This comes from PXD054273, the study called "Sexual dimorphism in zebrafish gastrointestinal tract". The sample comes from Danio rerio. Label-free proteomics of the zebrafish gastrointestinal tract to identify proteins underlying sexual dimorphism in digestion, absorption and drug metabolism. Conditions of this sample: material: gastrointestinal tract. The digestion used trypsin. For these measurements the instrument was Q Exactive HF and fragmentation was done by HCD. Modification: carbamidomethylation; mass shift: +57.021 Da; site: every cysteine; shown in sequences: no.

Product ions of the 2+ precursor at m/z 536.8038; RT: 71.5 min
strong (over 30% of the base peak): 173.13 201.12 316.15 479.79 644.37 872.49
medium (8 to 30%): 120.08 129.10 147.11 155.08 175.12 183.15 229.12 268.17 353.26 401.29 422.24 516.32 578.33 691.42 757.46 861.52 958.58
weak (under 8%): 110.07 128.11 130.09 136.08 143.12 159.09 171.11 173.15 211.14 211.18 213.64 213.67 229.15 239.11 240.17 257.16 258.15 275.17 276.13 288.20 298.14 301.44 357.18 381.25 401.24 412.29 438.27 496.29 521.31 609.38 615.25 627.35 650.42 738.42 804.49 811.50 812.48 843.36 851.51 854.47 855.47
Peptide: SLDIQDLLR, probability 99%
PTMs: none; Calculated mass: 1071.5924 Da; Mass error: +0.6 ppm; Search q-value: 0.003; Source protein: Laminin subunit beta-1 isoform X1 (lamb2l, A0A8M9PDX2); Organism: Danio rerio; Measured neutral mass: 1071.593 Da; Specificity: one end was not made by the enzyme; Order not fixed by the main ion series: S1-L2
Fragment assignments:
  175.12 y(1) +R
  288.20 y(2) +L
  401.29 y(3) +L
  516.32 y(4) +D
  644.37 y(5) +Q
  757.46 y(6) +I
  872.49 y(7) +D
  201.12 b(2) +SL
  316.15 b(3) +D
  627.35 y(5)-NH3
  854.47 y(7)-H2O
  298.14 b(3)-H2O
  173.13 a(2)
  229.12 int LD
  357.18 int DIQ